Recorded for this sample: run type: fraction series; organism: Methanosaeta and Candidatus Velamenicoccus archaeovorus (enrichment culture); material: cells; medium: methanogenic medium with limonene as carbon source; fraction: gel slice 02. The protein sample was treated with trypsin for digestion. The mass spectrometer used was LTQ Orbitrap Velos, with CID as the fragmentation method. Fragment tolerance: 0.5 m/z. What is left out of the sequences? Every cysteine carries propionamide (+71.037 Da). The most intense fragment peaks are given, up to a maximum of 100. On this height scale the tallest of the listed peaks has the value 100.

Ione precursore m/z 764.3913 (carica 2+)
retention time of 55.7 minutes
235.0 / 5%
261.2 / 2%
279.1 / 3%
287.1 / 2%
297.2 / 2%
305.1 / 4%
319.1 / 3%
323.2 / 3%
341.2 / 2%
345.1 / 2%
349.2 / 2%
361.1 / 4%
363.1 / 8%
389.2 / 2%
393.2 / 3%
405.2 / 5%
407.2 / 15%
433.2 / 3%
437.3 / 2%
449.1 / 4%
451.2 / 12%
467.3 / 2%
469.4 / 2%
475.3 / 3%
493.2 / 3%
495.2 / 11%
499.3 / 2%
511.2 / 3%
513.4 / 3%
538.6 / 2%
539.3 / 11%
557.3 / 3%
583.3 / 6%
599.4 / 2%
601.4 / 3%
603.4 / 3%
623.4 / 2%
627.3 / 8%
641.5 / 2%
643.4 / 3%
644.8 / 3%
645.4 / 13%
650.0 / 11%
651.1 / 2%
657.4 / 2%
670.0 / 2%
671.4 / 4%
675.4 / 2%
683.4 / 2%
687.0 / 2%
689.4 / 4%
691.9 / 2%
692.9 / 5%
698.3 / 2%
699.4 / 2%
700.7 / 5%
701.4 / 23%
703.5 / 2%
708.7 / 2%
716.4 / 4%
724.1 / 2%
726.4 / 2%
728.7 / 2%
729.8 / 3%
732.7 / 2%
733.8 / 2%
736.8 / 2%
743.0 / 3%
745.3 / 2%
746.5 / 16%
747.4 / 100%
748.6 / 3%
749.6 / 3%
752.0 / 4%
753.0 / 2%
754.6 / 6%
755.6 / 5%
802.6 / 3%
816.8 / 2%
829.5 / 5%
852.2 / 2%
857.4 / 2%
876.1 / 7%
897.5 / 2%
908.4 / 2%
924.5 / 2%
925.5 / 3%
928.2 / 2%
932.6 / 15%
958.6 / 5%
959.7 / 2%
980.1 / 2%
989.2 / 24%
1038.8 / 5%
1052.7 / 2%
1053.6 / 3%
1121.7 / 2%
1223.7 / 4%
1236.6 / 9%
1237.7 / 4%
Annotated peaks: y3 at 305.1, b3-H2O at 389.2, b3 at 407.2, y5 at 475.3, y6 at 603.4, y7 at 716.4, y8 at 829.5, b7-NH3 at 908.4, b7 at 925.5, y9 at 958.6, y9 M+1 at 959.7, b8 at 1053.6, y10 at 1121.7, b10 at 1223.7, y11 at 1236.6, y11 M+1 at 1237.7
Matches: {"YQDYELLQGLSAK": 0.90}
Molecular formula: C69H106N16O23; Calculated monoisotopic mass: 1526.7617 Da; Explained intensity: 13%; Backbone bonds with an ion: 8 of 12; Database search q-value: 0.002; Order not fixed by the main ion series: Y1-Q2, G9-L10, S11-K13